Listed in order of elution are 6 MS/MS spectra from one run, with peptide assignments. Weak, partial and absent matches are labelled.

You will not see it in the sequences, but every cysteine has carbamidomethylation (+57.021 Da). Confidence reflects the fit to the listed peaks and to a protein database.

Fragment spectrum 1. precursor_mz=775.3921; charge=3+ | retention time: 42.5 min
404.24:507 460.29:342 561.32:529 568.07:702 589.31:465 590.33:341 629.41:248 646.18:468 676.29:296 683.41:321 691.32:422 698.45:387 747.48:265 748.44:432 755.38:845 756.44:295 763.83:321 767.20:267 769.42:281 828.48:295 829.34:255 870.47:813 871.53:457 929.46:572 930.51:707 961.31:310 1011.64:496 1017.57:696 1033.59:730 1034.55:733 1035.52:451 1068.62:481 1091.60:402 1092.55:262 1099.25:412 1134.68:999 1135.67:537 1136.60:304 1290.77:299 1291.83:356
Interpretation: RFTYDAAGQLATVTHTADGATR at M+1
Confidence: fairly confident
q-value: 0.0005
Peak labels:
y4	404.24
y7	691.32
y8	828.48
y9	929.46
b14^2	748.44
b5 or b20^3	683.41
parent-H2O^3	769.42

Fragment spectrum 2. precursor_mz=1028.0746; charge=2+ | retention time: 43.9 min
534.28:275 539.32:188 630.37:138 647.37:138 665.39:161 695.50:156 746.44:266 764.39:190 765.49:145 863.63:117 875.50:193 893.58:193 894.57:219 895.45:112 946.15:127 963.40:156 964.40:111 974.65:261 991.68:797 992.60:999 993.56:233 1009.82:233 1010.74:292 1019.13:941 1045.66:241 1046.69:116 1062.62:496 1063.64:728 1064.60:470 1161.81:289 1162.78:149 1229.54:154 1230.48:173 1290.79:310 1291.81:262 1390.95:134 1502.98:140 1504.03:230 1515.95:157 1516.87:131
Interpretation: EHGLDLVEVAPQARPPVVK at M+1
Confidence: confident
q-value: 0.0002
Peak labels:
y5	539.32
y6	695.50
y9	991.68
y10	1062.62
y11	1161.81
y12	1290.79
y14	1502.98
y18^2	963.40
b6	665.39
b7	764.39
b8	893.58
b9	992.60
b10	1063.64
b14	1515.95
b5-H2O	534.28
b6-H2O	647.37
b7-H2O	746.44
b8-H2O	875.50
y8 or y17^2	894.57
y9-NH3 or b9-H2O	974.65
y10-NH3 or b10-H2O	1045.66
b9 isotope	993.56
b10 isotope	1064.60
y11 isotope	1162.78
y12 isotope	1291.81
b14 isotope	1516.87

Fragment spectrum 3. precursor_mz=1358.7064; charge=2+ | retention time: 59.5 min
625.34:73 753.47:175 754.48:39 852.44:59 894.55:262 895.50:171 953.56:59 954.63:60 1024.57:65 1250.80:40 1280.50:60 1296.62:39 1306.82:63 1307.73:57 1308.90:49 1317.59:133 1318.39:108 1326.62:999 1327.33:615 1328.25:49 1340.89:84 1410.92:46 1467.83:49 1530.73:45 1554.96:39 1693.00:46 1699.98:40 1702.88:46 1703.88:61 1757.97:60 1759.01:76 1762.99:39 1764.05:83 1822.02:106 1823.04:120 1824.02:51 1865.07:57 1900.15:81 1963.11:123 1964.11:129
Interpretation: VGPWAN[Deamidated]LRPGTM[Oxidation]LGPQATVGAFTETK
Confidence: tentative
Could also be: VGPWANLRPGTM[Oxidation]LGPQATVGAFTETK at M+1 [doubtful]; VGPWANLRPGTM[Oxidation]LGPQ[Deamidated]ATVGAFTETK [doubtful]
Peak labels, taking the likeliest candidate:
y5	625.34
y7	753.47
y8	852.44
y9	953.56
y10	1024.57
y13	1306.82
y18	1822.02
b13	1410.92
b14	1467.83
b16	1693.00
b17	1764.05
b18	1865.07
b19	1964.11
y7 isotope	754.48
y13 isotope	1307.73
y18 isotope	1823.04

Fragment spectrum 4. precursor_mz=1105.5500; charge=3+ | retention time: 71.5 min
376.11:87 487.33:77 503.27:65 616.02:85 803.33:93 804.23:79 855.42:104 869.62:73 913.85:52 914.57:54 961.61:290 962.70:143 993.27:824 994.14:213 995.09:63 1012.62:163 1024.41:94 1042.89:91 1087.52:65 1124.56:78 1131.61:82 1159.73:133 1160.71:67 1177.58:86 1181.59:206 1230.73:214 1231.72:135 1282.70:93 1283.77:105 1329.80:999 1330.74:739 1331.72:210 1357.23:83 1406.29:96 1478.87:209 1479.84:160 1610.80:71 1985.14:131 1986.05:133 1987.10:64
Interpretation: VVHYADLDVFAVPYDMPVTGYGTSNVNTLR at M+1
Confidence: fairly confident
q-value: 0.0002
Peak labels:
y4	503.27
y9	961.61
y10	1124.56
y11	1181.59
y12	1282.70
y14	1478.87
y18	1985.14
y18^2	993.27
y19^2	1042.89
b9	1012.62
b10	1159.73
b11	1230.73
b11^2	616.02
b12	1329.80
b26^2	1406.29
a10	1131.61
y9 isotope	962.70
b10 isotope	1160.71
b11 isotope	1231.72
b12 isotope	1330.74
y14 isotope	1479.84
y18 isotope	1986.05

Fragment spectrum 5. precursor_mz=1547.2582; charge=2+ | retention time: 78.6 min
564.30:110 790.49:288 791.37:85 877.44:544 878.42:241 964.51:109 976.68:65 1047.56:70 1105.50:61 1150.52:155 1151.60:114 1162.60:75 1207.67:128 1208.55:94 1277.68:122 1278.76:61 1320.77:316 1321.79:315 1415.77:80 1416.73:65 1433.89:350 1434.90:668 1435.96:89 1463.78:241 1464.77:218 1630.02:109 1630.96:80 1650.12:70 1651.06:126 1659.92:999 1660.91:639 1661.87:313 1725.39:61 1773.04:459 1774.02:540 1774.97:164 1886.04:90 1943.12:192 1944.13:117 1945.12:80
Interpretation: VICEYLADWGILPVSVDDAVSPEGGQFR at M+1
Confidence: fairly confident
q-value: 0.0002
Peak labels:
y5	564.30
y7	790.49
y8	877.44
y9	976.68
y10	1047.56
y11	1162.60
y12	1277.68
y14	1463.78
y16	1659.92
y17	1773.04
y18	1886.04
y19	1943.12
b8	964.51
b9	1150.52
b10	1207.67
b11	1320.77
b12	1433.89
b14	1630.02
b12-H2O	1415.77
y7 isotope	791.37
y8 isotope	878.42
b9 isotope	1151.60
b10 isotope	1208.55
y12 isotope	1278.76
b11 isotope	1321.79
b12-H2O isotope	1416.73
y14 isotope	1464.77
b14 isotope	1630.96
y16 isotope	1660.91
y17 isotope	1774.02
y19 isotope	1944.13

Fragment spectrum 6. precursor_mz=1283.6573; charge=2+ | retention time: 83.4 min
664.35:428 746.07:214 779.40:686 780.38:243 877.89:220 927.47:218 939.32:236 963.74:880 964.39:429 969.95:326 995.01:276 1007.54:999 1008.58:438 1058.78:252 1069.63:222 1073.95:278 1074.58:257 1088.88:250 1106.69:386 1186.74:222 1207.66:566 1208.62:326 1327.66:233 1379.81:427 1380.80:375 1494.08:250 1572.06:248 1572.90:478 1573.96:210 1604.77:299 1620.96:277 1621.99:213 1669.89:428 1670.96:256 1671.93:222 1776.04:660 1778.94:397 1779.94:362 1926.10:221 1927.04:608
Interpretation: MVESLQVSAQLTATVEVDMTAVSR at M+1
Confidence: fairly confident
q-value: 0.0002
Peak labels:
y6	664.35
y7	779.40
y9	1007.54
y10	1106.69
y11	1207.66
y13	1379.81
y15	1620.96
y17	1778.94
b11	1186.74
b9-H2O	927.47
b16-H2O	1669.89
y7 isotope	780.38
y9 isotope	1008.58
y11 isotope	1208.62
y13 isotope	1380.80
y15 isotope	1621.99
y17 isotope	1779.94

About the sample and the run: Sampled organism(s): Cutibacterium granulosum DSM 20700. The proteins were cleaved with trypsin. Spectra were recorded on Orbitrap Fusion Lumos using CID fragmentation. Fragment m/z values are accurate only to about 0.5.